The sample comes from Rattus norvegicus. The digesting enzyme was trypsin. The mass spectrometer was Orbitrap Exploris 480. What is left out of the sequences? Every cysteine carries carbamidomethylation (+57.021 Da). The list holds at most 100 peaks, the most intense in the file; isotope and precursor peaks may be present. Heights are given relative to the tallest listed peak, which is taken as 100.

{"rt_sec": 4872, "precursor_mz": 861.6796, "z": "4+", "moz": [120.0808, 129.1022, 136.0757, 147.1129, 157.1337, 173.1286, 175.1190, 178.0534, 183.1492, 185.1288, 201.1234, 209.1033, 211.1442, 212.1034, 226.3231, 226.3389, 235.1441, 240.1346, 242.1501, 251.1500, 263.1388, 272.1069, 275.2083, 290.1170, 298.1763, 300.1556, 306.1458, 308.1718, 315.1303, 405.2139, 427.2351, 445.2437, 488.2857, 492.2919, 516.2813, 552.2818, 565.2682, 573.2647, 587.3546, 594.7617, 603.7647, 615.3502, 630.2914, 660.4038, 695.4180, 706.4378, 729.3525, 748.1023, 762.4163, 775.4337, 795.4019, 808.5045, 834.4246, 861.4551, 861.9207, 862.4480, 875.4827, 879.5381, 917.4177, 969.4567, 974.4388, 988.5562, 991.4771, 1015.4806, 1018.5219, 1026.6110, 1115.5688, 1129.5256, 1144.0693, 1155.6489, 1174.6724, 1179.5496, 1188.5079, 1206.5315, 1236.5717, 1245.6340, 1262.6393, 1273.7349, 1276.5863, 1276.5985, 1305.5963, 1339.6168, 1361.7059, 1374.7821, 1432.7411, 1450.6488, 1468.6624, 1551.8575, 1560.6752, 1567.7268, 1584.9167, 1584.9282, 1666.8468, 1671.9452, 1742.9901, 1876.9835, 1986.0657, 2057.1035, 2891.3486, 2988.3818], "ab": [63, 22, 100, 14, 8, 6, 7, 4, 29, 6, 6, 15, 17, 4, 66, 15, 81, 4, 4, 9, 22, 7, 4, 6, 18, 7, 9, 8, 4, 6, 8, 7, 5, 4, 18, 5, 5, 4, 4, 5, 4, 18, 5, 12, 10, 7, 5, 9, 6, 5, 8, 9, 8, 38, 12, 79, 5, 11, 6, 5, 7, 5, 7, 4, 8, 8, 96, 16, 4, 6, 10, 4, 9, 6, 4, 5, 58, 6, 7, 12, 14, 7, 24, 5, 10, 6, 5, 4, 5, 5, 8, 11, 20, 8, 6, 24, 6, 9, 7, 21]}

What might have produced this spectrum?
* YVGGTNDKGVGMGMTVPISFAVFPNEDGSLQKK: 0.99

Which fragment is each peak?
120.0808 Imm-F, 129.1022 y1-H2O, 136.0757 Imm-Y, 147.1129 y1, 173.1286 int TV-CO, 183.1492 int PI-CO, 201.1234 int TV, 211.1442 int PI, 212.1034 int PN, 235.1441 a2, 242.1501 int LQ, 263.1388 b2, 272.1069 int GMT-H2O, 275.2083 y2, 290.1170 int GMT, 298.1763 int TVP, 306.1458 int SFA, 405.2139 int SFAV, 445.2437 int PISF, 516.2813 int PISFA, 615.3502 int PISFAV, 660.4038 y6, 775.4337 y7, 991.4771 b10, 1018.5219 y9, 1115.5688 y10, 1179.5496 b12, 1236.5717 b13, 1262.6393 y11, 1361.7059 y12, 1432.7411 y13, 1450.6488 b15-H2O, 1468.6624 b15, 1567.7268 b16, 1666.8468 y15, 1876.9835 y17
Looks chimeric with: LHLQSTDYGNFLANEASPLTVSVIDDKLKEK (4+), giving 251.1500 b2, 492.2919 b4, 795.4019 b7, 875.4827 y7, 1015.4806 b9, 1129.5256 b10, 1174.6724 y10, 1273.7349 y11, 1276.5985 b11, 1374.7821 y12, 1584.9282 y14, 1671.9452 y15, 1742.9901 y16, 1986.0657 y18, 2057.1035 y19